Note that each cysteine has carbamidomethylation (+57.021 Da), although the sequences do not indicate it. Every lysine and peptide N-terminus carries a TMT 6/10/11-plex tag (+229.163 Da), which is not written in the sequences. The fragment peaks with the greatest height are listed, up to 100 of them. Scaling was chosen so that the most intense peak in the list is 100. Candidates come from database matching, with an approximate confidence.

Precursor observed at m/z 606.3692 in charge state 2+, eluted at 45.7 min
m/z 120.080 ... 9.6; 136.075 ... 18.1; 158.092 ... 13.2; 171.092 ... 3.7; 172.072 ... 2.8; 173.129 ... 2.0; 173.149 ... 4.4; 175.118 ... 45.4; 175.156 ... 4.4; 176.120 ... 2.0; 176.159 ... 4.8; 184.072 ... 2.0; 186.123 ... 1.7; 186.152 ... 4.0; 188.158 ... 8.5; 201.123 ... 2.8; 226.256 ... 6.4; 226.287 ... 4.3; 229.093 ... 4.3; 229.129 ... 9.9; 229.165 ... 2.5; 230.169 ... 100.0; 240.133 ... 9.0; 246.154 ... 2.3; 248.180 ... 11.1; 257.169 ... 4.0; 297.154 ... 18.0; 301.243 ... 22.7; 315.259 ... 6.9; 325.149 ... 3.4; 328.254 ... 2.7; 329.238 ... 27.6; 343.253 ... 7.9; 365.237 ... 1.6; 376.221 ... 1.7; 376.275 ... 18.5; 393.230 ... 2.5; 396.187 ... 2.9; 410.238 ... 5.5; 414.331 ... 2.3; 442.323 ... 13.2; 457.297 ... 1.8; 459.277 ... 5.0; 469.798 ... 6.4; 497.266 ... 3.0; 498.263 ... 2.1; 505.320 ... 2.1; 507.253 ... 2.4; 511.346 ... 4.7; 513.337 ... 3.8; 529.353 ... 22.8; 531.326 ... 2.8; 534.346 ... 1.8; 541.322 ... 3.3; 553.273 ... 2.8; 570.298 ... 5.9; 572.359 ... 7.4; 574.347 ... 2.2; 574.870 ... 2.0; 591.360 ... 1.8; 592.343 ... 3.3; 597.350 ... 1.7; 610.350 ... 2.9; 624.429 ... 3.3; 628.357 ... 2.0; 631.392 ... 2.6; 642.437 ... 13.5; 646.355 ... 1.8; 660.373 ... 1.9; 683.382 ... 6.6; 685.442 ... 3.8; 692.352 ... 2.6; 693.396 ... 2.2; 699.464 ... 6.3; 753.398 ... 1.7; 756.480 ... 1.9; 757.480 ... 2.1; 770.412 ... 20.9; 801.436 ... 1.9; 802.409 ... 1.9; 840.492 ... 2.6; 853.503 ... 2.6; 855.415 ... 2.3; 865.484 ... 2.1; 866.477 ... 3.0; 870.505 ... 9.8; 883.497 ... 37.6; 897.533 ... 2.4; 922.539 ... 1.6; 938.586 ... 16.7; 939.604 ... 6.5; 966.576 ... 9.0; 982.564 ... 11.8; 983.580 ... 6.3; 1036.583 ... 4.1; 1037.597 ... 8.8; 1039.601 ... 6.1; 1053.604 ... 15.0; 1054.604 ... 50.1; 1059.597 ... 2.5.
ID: VLSIGD[Dehydrated]GIAR (85%) / another sequence or form (15%)
PTMs: dehydration on D6; Formula: C51[13C]4H95N14[15N]O15; Theoretical neutral mass: 1210.7237 Da; Mass error: +0.2 ppm; Bond coverage: 8 of 9; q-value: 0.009; Protein match: ATP synthase F(1) complex subunit alpha, mitochondrial (ATP5F1A, P25705); Residues: 74-83; Species: Homo sapiens
Marked peaks:
intact tag 230.169
y1 175.118
y9 883.497
b1 329.238
b3 529.353
a1 301.243
y8 770.412
a8 938.586
b4 642.437
y1-NH3 158.092
b2 442.323
y2-NH3 229.129
b8 966.576
y7 683.382
b5 699.464
y6 570.298
b3-H2O 511.346
internal IGD[Dehydrated]G 325.149
b4-H2O 624.429
y9-NH3 866.477
y6-NH3 553.273
b7 853.503
a2 414.331
y2 246.154
y9-H2O 865.484
y1 M+1 176.120

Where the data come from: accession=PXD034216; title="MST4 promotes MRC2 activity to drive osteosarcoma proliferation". Taxon: Homo sapiens. Recorded for this sample: strain: SaOS-2; material: osteosarcoma cells; tmt mix: MST4 overexpression and empty vector control, three replicates each. The proteins had been digested by trypsin. Fragmentation was carried out by HCD, with Orbitrap Fusion as the instrument.